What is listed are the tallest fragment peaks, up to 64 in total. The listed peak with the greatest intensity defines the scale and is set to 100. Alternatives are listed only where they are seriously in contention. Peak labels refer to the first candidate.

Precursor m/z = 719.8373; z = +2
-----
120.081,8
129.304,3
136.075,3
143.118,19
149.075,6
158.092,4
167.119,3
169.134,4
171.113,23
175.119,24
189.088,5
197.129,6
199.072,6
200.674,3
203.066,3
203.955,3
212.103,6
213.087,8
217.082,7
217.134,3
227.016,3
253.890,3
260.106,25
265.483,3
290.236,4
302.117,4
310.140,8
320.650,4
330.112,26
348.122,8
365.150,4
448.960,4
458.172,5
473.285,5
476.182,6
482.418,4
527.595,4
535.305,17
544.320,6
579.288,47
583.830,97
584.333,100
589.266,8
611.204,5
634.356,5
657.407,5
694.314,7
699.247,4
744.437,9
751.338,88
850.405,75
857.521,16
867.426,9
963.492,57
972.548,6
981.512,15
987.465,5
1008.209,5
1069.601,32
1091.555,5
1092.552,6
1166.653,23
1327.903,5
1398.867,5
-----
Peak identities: 175.12 -> y1 +R | 579.29 -> y5 | 694.31 -> y6 +D | 751.34 -> y7 +G | 850.41 -> y8 +V | 963.49 -> y9 +L | 1091.56 -> y10 +Q | 217.08 -> b2 +DT | 348.12 -> b3 +M | 476.18 -> b4 +Q | 589.27 -> b5 +L | 158.09 -> y1-17 | 199.07 -> b2-18 | 330.11 -> b3-18 | 458.17 -> b4-18 | 189.09 -> a2 | 260.11 -> MQ internal | 120.08 -> imm F | 1092.55 -> y10 isotope
Top candidate: DTMQLVGDFAGER
Conf.: very strong, 99%
PTMs: none; Chemical formula: C60H95N17O22S; Neutral mass: 1437.660 Da; Order taken from the database: D1-T2, F9-E12
Another precursor seems to contribute: GITPPDISLAGGLAR/2 at m/z 719.41, with 171.11 -> b2 | 473.29 -> y5 | 544.32 -> y6 | 657.41 -> y7 | 744.44 -> y8 | 857.52 -> y9 | 972.55 -> y10 | 1069.60 -> y11 | 1166.65 -> y12

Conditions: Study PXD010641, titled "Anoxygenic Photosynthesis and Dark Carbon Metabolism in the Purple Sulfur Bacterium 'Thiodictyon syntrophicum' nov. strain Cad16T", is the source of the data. Sample from Candidatus Thiodictyon syntrophicum str. Cad16. Cell pellets lysed in sodium deoxycholate, sonicated, digested with iST kit; nanoLC C18 column, Q Exactive DDA, label-free quantification with MaxQuant. Recorded for this sample: strain: Cad16T; genome: GCA_002813775.1; material: cells from in situ dialysis bag culture; medium: autotrophic Pfennig's medium II; setting: Lake Cadagno chemocline, in situ. Enzyme: trypsin. Mass spectrometer: Q Exactive. Fragmentation method: HCD.